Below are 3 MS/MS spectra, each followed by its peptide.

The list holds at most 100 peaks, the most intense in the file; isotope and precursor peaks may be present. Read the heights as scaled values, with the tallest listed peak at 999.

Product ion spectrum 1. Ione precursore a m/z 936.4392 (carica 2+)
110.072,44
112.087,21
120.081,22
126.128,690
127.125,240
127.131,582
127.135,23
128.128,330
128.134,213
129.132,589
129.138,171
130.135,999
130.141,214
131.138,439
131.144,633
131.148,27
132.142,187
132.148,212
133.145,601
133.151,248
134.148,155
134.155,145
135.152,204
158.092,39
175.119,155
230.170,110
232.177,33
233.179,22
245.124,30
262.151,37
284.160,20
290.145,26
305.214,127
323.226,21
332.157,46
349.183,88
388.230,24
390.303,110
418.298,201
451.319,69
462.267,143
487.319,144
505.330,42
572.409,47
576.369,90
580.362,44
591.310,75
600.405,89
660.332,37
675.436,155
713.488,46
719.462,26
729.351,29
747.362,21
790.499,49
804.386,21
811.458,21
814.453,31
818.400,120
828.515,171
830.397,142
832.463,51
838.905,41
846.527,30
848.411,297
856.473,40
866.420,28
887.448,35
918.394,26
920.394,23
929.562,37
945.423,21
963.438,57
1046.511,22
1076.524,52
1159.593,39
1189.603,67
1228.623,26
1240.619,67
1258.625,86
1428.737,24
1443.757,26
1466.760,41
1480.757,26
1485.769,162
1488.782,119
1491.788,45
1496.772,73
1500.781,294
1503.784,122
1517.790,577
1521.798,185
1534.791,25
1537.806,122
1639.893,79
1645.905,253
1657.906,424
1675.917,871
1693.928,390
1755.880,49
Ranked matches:
1. [TMTpro]-LS[Phospho]LLDTSS[Phospho]EISSR | 85%
2. [TMTpro]-LS[Phospho]LLDTS[Phospho]SEISSR | 10%
Elemental formula: C66[13C]7H129N17[15N]2O33P2
Calculated monoisotopic mass: 1870.8651 Da
Organism: Homo sapiens
Neutral mass: 1870.864 Da
Peak identities under the best match:
mz,ion
130.14,tag reporter
126.13,tag reporter
131.14,tag reporter
133.15,tag reporter
129.13,tag reporter
127.13,tag reporter
131.14,tag reporter
128.13,tag reporter
848.41,y8-98
133.15,tag reporter
127.13,tag reporter
130.14,tag reporter
128.13,tag reporter
132.15,tag reporter
135.15,tag reporter
418.30,b1
132.14,tag reporter
129.14,tag reporter
828.52,b5-98
134.15,tag reporter
175.12,y1
134.16,tag reporter
487.32,b2-98
462.27,y4
305.21,whole tag
390.30,a1
600.41,b3-98
349.18,y3
591.31,y5
1189.60,y11-98
963.44,y9-98
1076.52,y10-98
332.16,y3-17
713.49,b4-98
158.09,y1-17
262.15,y2
929.56,b6-98
660.33,y6-98
887.45,p-98^2+
245.12,y2-17
131.15,tag reporter
127.14,tag reporter
747.36,y7-98
112.09,imm R-17
811.46,b4

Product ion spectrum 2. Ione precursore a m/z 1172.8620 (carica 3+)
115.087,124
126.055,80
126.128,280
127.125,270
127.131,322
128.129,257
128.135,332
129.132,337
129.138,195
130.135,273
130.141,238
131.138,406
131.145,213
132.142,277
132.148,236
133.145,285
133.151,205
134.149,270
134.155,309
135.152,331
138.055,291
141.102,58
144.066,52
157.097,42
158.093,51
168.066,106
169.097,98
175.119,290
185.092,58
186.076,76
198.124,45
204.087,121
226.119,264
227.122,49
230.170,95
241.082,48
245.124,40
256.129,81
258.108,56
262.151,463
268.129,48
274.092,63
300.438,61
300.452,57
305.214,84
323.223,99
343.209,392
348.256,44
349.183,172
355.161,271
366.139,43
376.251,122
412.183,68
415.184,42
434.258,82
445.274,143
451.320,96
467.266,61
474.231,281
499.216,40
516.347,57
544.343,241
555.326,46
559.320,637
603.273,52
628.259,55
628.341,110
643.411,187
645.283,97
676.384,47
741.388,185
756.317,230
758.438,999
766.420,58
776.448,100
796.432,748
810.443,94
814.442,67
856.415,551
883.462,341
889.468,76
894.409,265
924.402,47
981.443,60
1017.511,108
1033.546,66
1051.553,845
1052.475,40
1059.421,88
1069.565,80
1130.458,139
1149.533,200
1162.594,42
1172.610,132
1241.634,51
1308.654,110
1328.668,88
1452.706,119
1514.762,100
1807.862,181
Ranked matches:
1. [TMTpro]-AS[Phospho]VVDPSTESSPAPQEGSEQPASPAS[Phospho]PLSSR | 99%
Elemental formula: C134[13C]7H229N37[15N]2O61P2
Calculated monoisotopic mass: 3515.5667 Da
Organism: Homo sapiens
Neutral mass: 3515.564 Da
Peak identities:
mz,ion
758.44,b5-98
1051.55,y11-98
796.43,y8-98
559.32,y5
856.42,b5
262.15,y2
131.14,tag reporter
883.46,y9-98
129.13,tag reporter
128.14,tag reporter
135.15,tag reporter
127.13,tag reporter
134.16,tag reporter
175.12,y1
133.15,tag reporter
126.13,tag reporter
132.14,tag reporter
130.14,tag reporter
355.16,int PQE
127.13,tag reporter
134.15,tag reporter
894.41,y8
226.12,int PQ
128.13,tag reporter
544.34,b3-98
130.14,tag reporter
132.15,tag reporter
131.15,tag reporter
133.15,tag reporter
1149.53,y11
129.14,tag reporter
643.41,b4-98
741.39,b4
349.18,y3
445.27,b2-98
376.25,b1
1452.71,y15-98
1308.65,y13-98
628.34,y6-98
1514.76,b13-98
169.10,int PA
305.21,whole tag
256.13,int SPA
412.18,int PQEG
981.44,y9
141.10,int PA-28
185.09,int PS
258.11,int QE
628.26,int PQEGSE
158.09,y1-17
227.12,int PQ M+1
198.12,int PQ-28
348.26,a1
157.10,int PS-28
415.18,int PSTE
1052.48,y10
245.12,y2-17
499.22,int PQEGS

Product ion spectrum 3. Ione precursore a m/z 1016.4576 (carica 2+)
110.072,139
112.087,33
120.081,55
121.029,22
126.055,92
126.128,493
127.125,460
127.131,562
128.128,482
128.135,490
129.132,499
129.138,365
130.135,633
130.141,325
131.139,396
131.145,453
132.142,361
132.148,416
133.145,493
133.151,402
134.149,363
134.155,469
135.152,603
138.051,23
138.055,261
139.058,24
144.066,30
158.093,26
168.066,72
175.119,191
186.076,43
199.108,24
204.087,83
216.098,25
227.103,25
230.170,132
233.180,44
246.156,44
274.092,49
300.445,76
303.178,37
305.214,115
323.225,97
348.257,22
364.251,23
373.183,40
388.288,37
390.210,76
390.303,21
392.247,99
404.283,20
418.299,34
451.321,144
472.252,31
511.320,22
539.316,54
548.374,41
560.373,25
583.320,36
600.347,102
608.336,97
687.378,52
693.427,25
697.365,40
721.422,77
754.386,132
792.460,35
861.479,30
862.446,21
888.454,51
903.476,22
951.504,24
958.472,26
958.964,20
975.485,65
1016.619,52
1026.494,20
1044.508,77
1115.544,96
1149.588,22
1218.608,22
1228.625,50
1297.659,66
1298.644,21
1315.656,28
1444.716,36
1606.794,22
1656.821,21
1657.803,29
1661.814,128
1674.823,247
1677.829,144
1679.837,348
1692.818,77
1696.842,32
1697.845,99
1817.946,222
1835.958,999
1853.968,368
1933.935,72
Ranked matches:
1. [TMTpro]-SFS[Phospho]LAS[Phospho]SSNSPISQR | 98%
Elemental formula: C73[13C]7H133N21[15N]2O34P2
Calculated monoisotopic mass: 2030.9036 Da
Organism: Homo sapiens
Neutral mass: 2030.901 Da
Peak identities:
mz,ion
130.14,tag reporter
135.15,tag reporter
127.13,tag reporter
129.13,tag reporter
133.15,tag reporter
126.13,tag reporter
128.14,tag reporter
128.13,tag reporter
134.16,tag reporter
127.13,tag reporter
131.15,tag reporter
132.15,tag reporter
133.15,tag reporter
131.14,tag reporter
129.14,tag reporter
134.15,tag reporter
132.14,tag reporter
130.14,tag reporter
175.12,y1
305.21,whole tag
600.35,y5
392.25,b1
608.34,b3-98
1115.54,y11-98
721.42,b4-98
1044.51,y10-98
390.21,y3
975.49,y9
120.08,imm F
539.32,b2
687.38,y6
888.45,y8
1228.63,y12-98
373.18,y3-17
303.18,y2
583.32,y5-17
792.46,b5-98
112.09,imm R-17
158.09,y1-17
364.25,a1
511.32,a2

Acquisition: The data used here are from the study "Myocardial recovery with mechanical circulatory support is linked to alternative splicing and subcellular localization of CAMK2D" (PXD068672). The biological source of the sample is Homo sapiens. The protease here was trypsin. Source instrument: Q Exactive HF-X. Multiply charged fragments may be listed at their singly charged m/z, since the data were charge-deconvoluted.